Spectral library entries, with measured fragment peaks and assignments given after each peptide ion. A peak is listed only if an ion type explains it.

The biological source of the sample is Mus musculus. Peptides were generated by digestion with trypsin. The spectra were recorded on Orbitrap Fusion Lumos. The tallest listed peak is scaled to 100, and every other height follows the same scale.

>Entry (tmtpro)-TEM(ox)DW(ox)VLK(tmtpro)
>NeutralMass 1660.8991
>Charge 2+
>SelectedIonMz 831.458
|| Ion m/z || INTENSITY (%) || label ||
|| 305.214 || 53 || whole tag ||
|| 406.262 || 19 || b1 ||
|| 451.321 || 100 || y1 ||
|| 535.305 || 21 || b2 ||
|| 564.405 || 66 || y2 ||
|| 663.475 || 22 || y3 ||
|| 733.370 || 49 || b4-CH4SO ||
|| 797.367 || 23 || b4 ||
|| 865.547 || 31 || y4 ||
|| 935.443 || 36 || b5-CH4SO ||
|| 980.576 || 16 || y5 ||
|| 1034.514 || 51 || b6-CH4SO ||
|| 1063.606 || 14 || y6-CH4SO ||
|| 1098.520 || 14 || b6 ||
|| 1147.595 || 37 || b7-CH4SO ||
ID confidence: probable